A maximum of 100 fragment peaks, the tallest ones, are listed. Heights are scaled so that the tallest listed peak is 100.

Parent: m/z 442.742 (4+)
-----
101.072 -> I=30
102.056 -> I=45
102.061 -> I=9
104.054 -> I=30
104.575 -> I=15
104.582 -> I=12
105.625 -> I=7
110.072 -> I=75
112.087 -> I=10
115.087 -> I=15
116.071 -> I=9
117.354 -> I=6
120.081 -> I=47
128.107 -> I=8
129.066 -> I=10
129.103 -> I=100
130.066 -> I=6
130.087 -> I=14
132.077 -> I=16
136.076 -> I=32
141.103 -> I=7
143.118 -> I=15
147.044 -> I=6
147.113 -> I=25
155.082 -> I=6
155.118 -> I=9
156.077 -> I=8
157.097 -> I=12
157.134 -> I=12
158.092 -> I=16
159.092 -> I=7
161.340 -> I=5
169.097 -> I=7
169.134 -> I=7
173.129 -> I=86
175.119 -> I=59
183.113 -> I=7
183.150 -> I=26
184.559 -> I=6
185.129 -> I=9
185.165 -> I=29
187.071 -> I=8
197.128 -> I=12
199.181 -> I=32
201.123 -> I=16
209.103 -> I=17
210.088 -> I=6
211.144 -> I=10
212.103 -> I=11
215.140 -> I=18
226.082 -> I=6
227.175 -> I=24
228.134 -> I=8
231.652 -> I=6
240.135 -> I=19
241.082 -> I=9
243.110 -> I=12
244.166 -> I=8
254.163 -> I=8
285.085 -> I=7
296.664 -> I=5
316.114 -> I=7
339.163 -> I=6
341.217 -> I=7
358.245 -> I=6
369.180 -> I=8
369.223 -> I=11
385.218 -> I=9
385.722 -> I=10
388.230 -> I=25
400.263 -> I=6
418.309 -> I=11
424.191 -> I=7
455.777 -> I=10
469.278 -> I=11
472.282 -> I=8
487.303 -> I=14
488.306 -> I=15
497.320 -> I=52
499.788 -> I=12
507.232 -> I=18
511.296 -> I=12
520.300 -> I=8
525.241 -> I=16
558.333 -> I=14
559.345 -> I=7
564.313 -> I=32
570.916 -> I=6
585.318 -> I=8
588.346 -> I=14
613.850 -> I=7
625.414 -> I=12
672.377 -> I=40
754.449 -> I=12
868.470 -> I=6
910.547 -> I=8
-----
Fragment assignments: y1 +K 147.11, y2 +P 244.17, y3 +R 400.26, y4 +P 497.32, y5 +K 625.41, y6 +E 754.45, y8 +GV 910.55, y8 2+ 455.78, y9 2+ +E 520.30, b2 +IL 227.18, b3 +N 341.22, b4 +Q 469.28, y1-H2O 129.10, y1-NH3 130.09, y6-NH3 2+ 369.22, y9-H2O 2+ 511.30, a2 199.18, imm Q 101.07, imm E 102.06, imm M 104.05, imm R-NH3 112.09
Candidate peptides:
* ILNQMEEGVEKPRPK | 99%
Modified residues: none | Share of listed intensity explained: 30% | Cleavages seen: 11 of 14 | Protein match: Transcription termination/antitermination protein NusG (nusG, A0ABR4RGF2) | Protein's organism: Bordetella bronchiseptica | Order taken from the database: M5-E6, G8-V9
Probably co-isolated: HAGTGTPLTVGGVR [z=3] - y1 175.12, b2 209.10, y4 388.23, b5 424.19, b6 525.24, y6 588.35

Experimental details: The sample material stems from Bordetella bronchiseptica. Sample conditions: material: cells; medium: Stainer-Scholte medium. The protein sample was treated with trypsin for digestion. Source instrument: Q Exactive.